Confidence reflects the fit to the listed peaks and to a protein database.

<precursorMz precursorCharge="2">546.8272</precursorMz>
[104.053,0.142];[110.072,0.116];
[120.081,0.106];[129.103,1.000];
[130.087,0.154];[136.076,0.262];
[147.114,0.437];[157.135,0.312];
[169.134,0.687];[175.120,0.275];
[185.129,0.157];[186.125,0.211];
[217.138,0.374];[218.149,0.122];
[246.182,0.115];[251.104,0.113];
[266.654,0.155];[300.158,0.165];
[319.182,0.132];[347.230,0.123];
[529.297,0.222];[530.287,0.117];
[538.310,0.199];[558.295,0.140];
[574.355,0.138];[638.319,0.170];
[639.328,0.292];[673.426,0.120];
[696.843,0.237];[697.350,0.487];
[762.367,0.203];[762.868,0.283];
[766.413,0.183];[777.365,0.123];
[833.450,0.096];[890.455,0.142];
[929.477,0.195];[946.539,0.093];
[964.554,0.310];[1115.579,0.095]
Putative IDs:
1. KGAYVAGVSLK: 99%
Modifications: none
Precursor error: +5.4 ppm
Matched intensity: 35%
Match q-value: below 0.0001
Observed mass: 1091.640 Da
Order not shown by the fragments: A3-Y4, A6-V8
Fragment annotation:
[104.053,0.142] = unassigned;[110.072,0.116] = unassigned;
[120.081,0.106] = unassigned;[129.103,1.000] = y1-18;
[130.087,0.154] = y1-17;[136.076,0.262] = imm. Y;
[147.114,0.437] = y1;[157.135,0.312] = unassigned;
[169.134,0.687] = unassigned;[175.120,0.275] = unassigned;
[185.129,0.157] = unassigned;[186.125,0.211] = b2;
[217.138,0.374] = unassigned;[218.149,0.122] = unassigned;
[246.182,0.115] = unassigned;[251.104,0.113] = unassigned;
[266.654,0.155] = unassigned;[300.158,0.165] = unassigned;
[319.182,0.132] = unassigned;[347.230,0.123] = y3;
[529.297,0.222] = unassigned;[530.287,0.117] = unassigned;
[538.310,0.199] = precursor-17^2;[558.295,0.140] = unassigned;
[574.355,0.138] = y6;[638.319,0.170] = unassigned;
[639.328,0.292] = unassigned;[673.426,0.120] = y7;
[696.843,0.237] = unassigned;[697.350,0.487] = unassigned;
[762.367,0.203] = unassigned;[762.868,0.283] = unassigned;
[766.413,0.183] = unassigned;[777.365,0.123] = unassigned;
[833.450,0.096] = b9;[890.455,0.142] = unassigned;
[929.477,0.195] = unassigned;[946.539,0.093] = b10;
[964.554,0.310] = y10;[1115.579,0.095] = unassigned

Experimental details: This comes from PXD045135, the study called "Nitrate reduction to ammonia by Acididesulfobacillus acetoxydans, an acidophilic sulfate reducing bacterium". The sample is from Acididesulfobacillus acetoxydans. Sample details: strain: DSM 29876; material: cells; medium: anoxic basal medium with glycerol and yeast extract; time: mid-exponential phase; treatment: nitrate as electron acceptor (20 mM nitrate). Proteins were proteolysed with trypsin. Fragmentation by HCD; spectra measured on Orbitrap Exploris 480.